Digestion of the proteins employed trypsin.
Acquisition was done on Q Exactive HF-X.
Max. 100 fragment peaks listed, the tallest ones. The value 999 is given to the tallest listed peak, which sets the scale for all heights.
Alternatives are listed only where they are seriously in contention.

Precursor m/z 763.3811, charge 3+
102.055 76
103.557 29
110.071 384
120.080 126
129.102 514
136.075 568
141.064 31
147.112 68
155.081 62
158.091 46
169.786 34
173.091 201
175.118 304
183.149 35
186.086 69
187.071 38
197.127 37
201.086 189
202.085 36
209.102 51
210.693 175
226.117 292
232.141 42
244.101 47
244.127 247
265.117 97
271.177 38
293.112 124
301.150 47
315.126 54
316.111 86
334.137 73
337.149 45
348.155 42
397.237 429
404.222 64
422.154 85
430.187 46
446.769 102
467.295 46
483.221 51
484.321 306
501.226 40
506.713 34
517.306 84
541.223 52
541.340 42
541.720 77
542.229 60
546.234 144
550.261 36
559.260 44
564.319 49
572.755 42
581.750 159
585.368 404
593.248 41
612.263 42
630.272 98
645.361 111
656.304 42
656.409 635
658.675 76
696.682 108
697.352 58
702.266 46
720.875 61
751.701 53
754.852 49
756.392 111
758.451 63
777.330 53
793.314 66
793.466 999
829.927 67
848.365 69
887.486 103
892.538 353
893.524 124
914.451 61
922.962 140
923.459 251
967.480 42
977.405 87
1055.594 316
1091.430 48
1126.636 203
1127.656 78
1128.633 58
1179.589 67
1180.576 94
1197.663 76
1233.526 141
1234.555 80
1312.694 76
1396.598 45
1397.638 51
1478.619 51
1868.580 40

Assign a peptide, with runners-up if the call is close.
{"AEDKGEFAENAAYVHATPVIR": 0.99}

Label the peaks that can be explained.
y1: 175.118
y4: 484.321
y5: 585.368
y6: 656.409
y7: 793.466
y7++: 397.237
y8: 892.538
y8++: 446.769
y9: 1055.594
y10: 1126.636
y11: 1197.663
y13++: 720.875
y14++: 756.392
y15++: 829.927
y17++: 922.962
y19+++: 696.682
b2: 201.086
b3: 316.111
b5: 501.226
b6: 630.272
b7: 777.330
b8: 848.365
b9: 977.405
b10++: 546.234
b11++: 581.750
b12: 1233.526
b13: 1396.598
y1-NH3: 158.091
y2-NH3: 271.177
y4-NH3: 467.295
y17-NH3++: 914.451
b5-H2O: 483.221
b6-H2O: 612.263
b11-H2O++: 572.755
b14-NH3: 1478.619
a2: 173.091
internal-NA: 186.086
internal-GE: 187.071
internal-PV: 197.127
internal-HA: 209.102
internal-DK: 244.127
internal-DKG: 301.150
internal-AEN: 315.126
internal-GEF: 334.137
internal-EFA: 348.155
internal-EDKG: 430.187
imm(E): 102.055
imm(H): 110.071
imm(F): 120.080
imm(Y): 136.075
y17++ M+1: 923.459